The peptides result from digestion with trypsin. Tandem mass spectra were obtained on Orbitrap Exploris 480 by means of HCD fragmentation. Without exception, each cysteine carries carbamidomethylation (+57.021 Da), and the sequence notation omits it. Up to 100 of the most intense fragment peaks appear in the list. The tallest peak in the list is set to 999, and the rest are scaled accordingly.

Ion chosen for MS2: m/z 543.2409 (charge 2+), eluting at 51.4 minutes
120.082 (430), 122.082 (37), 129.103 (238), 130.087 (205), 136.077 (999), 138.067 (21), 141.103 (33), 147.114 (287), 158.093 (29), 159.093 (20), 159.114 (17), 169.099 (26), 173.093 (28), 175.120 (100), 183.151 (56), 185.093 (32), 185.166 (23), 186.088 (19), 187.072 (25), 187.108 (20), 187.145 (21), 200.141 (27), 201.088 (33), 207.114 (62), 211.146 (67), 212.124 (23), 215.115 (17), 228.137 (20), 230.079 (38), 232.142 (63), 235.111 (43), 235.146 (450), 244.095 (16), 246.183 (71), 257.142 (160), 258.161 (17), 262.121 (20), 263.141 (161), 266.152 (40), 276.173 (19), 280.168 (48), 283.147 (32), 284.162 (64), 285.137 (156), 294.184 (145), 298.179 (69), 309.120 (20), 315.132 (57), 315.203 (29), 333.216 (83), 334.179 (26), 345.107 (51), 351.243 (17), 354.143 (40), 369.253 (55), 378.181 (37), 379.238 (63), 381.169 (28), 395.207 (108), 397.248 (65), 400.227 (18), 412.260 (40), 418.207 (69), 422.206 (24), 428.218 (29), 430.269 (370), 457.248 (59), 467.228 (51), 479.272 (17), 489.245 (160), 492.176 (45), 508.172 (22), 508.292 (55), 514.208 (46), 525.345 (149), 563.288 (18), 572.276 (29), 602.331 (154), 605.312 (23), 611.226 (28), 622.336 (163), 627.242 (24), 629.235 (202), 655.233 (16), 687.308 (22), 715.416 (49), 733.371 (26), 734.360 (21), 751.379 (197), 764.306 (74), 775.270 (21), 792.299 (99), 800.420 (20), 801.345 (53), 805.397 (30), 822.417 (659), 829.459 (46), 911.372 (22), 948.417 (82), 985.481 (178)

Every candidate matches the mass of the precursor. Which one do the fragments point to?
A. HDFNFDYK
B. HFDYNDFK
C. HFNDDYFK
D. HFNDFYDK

C, peptide HFNDDYFK.

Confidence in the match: 99%
Explained peaks: 147.114 [y1], 294.184 [y2], 457.248 [y3], 572.276 [y4], 687.308 [y5], 801.345 [y6], 948.417 [y7], 285.137 [b2], 514.208 [b4], 629.235 [b5], 792.299 [b6], 129.103 [y1-H2O], 130.087 [y1-NH3], 276.173 [y2-H2O], 381.169 [b3-H2O], 611.226 [b5-H2O], 775.270 [b6-NH3], 257.142 [a2], 764.306 [a6], 345.107 [int NDD], 492.176 [int FNDD], 508.172 [int NDDY], 120.082 [imm. F], 136.077 [imm. Y]
Probable co-eluting peptide: VYAENIYGR/2 at m/z 542.78, with 175.120 [y1], 232.142 [y2], 263.141 [b2], 334.179 [b3], 395.207 [y3], 508.292 [y4], 622.336 [y5], 751.379 [y6], 822.417 [y7], 985.481 [y8]